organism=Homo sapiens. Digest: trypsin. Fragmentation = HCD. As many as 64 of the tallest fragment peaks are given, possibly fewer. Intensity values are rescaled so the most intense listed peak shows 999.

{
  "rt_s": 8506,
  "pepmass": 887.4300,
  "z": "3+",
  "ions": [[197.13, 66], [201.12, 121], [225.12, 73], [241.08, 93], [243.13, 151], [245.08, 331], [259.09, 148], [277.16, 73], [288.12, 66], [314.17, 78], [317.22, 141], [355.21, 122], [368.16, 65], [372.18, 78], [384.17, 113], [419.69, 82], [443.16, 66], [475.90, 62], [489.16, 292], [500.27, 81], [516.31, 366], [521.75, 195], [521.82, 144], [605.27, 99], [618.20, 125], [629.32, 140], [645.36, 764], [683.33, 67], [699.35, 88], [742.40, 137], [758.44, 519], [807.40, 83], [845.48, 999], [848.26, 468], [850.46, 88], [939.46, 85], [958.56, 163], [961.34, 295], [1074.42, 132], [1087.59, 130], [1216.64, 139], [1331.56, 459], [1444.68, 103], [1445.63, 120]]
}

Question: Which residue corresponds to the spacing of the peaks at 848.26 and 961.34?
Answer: Peak-to-peak difference 113.08; matches leucine or isoleucine (L/I), residue mass 113.08.

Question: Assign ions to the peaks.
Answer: 201.12 [int LS], 225.12 [int EL-H2O], 241.08 [int EE-H2O], 243.13 [int EL], 245.08 [int DE], 259.09 [int EE], 314.17 [int LEA], 317.22 [y(3)], 372.18 [int ELE], 489.16 [b(4)], 500.27 [int KELE], 516.31 [y(5)], 618.20 [b(5)], 645.36 [y(6)], 758.44 [y(7)], 845.48 [y(8)], 848.26 [b(7)], 958.56 [y(9)], 961.34 [b(8)], 1074.42 [b(9)], 1087.59 [y(10)], 1216.64 [y(11)], 1331.56 [b(11)]

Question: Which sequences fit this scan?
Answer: (pyro)-QDFDEDDILKELEELSLEAQGIK
Certainty: 0.99
Alternative assignments: none close

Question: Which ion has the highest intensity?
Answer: That's y(8) at m/z 845.48, in other words the last 8 residues (SLEAQGIK), charge 1+.

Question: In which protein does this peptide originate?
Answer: Eukaryotic translation initiation factor 5B (EIF5B, O60841), residues 51 to 73.

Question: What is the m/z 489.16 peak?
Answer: What appears at m/z 489.16 is b(4), namely the first 4 residues (QDFD), charge 1+.